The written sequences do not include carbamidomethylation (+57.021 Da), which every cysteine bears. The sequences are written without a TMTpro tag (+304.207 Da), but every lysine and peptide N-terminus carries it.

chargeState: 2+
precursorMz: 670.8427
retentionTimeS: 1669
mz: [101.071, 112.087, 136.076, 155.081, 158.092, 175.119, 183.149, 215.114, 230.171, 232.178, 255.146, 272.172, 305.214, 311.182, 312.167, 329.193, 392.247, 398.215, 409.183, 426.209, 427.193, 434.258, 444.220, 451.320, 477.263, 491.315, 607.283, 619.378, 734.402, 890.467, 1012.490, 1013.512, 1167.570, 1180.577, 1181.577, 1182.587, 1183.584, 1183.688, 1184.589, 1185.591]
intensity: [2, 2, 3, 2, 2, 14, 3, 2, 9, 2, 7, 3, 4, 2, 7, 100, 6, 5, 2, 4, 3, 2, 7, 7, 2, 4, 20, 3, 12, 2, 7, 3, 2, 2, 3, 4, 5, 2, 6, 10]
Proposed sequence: SVQDYN[Deamidated]GPR, high
Molecular formula: C51[13C]7H90N14[15N]2O20 | Mass error: +1.2 ppm | Explained intensity: 75% | Bonds covered: 8 of 8 | Observed mass: 1339.671 Da
Peak annotations:
329.19  y3
607.28  y5
175.12  y1
734.40  b4
1012.49  b6
444.22  y4
255.15  y2-NH3
312.17  y3-NH3
392.25  b1
305.21  whole tag
426.21  y4-H2O
491.32  b2
272.17  y2
427.19  y4-NH3
619.38  b3
136.08  Imm-Y
158.09  y1-NH3
112.09  Imm-R-NH3
311.18  y3-H2O
155.08  internal-GP
101.07  Imm-Q

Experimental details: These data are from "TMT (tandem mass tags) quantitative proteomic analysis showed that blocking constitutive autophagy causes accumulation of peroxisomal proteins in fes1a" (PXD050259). Biological source: Arabidopsis thaliana. Conditions of this sample: material: seedlings; medium: MS solid medium. The digesting enzyme was trypsin. These are HCD spectra acquired on Q Exactive HF.